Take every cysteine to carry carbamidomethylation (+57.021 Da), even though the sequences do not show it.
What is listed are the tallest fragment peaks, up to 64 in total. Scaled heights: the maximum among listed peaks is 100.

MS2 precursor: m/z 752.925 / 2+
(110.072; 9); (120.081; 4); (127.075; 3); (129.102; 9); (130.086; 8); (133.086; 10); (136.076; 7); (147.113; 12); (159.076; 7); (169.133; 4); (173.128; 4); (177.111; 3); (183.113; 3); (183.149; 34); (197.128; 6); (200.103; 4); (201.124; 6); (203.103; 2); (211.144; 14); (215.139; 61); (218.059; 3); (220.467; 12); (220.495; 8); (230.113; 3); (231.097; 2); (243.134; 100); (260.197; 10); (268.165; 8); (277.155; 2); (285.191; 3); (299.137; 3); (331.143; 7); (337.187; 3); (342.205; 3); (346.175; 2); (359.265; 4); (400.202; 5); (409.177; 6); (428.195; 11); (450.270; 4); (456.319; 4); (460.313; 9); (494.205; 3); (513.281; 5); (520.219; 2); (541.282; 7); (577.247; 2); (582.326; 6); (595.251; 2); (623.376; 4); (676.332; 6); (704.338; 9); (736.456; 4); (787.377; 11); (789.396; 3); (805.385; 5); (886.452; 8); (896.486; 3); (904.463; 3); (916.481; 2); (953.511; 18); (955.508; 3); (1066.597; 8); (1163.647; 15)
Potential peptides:
1) IEVPLGCLYTVLK (secure, 99%)
PTMs: only the fixed ones
Theoretical neutral mass: 1503.8371 Da
Share of listed intensity explained: 72%
Protein match: Protein transport protein SEC23 (pfsec23, Q8IB60)
Position in protein: 29-41
Precursor neutral mass: 1503.835 Da
Residues whose order the peaks leave open: I1-E2
Peak annotations:
129.102,y(1)-H2O
130.086,y(1)-NH3
136.076,Imm-Y
147.113,y(1)
169.133,int. VP-CO
173.128,int. TV-CO
183.113,int. TV-H2O
183.149,int. PL-CO
197.128,int. VP
201.124,int. TV
211.144,int. PL
215.139,a(2)
218.059,int. GC
243.134,b(2)
260.197,y(2)
268.165,int. PLG
277.155,int. LY
331.143,int. LGC
342.205,b(3)
359.265,y(3)
428.195,int. PLGC
460.313,y(4)
494.205,int. GCLY
541.282,int. PLGCL
582.326,y(10)^2
623.376,y(5)
704.338,int. PLGCLY
736.456,y(6)
896.486,y(7)
953.511,y(8)
1066.597,y(9)
1163.647,y(10)

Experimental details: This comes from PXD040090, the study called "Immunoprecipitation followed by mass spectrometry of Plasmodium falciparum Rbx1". The sample under study is from Plasmodium falciparum 3D7. Experimental condition: genotype: episomal PfRbx1-myc expression; treatment: Myc-Trap immunoprecipitation; extract: anti-Myc immunoprecipitate eluate. The proteins had been digested by trypsin. For these measurements the instrument was Q Exactive HF and fragmentation was done by HCD.